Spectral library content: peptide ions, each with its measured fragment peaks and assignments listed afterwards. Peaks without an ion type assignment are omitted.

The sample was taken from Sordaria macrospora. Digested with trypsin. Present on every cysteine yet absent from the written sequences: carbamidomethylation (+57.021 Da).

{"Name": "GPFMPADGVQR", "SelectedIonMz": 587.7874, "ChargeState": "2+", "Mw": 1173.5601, "mz_values": [120.081,127.086,155.082,175.119,217.133,245.129,274.154,284.140,302.149,371.696,405.193,433.193,459.267,574.293,645.332,724.377,725.360,742.383,873.422,1020.487], "intensity_values": [9,10,25,3,4,2,8,3,44,4,5,2,20,4,5,2,3,100,14,7], "annotation": ["imm. F","a2","b2","y1","int. PF-28","int. PF","a3","b3-18","b3","y7^2","a4","b4","y4","y5","y6","y7-18","y7-17","y7","y8","y9"]}
Match confidence: 99%

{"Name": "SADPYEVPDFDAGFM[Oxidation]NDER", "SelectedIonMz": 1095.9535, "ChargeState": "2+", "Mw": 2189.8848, "mz_values": [159.075,175.118,213.087,233.128,261.124,274.102,293.113,304.161,371.156,376.150,390.165,392.183,419.188,475.181,489.234,505.192,516.208,533.230,534.220,645.251,663.262,680.264,744.319,762.330,820.353,884.351,891.393,955.394,1070.405,1217.487,1332.507,1365.570,1411.548,1429.567,1464.637,1528.644,1594.671,1657.675], "intensity_values": [1,2,3,17,19,7,3,14,4,3,50,2,1,2,22,9,3,2,5,7,30,1,6,32,3,5,10,18,3,12,3,77,6,100,10,6,4,2], "annotation": ["b2","y1","int. DP","int. PY-28","int. PY","b3","int. YE","y2","b4","int. DPY","int. PYE","int. YEV","y3","int. PDFD","int. PYEV","int. DPYE","b5-18","y4","b5","b6-18","b6","y5","b7-18","b7","y7-64","y7","y8-64","y8","y9","y10","y11","y12-64","y12-18","y12","y13-64","y13","b15-64","y14"]}
Match confidence: 99%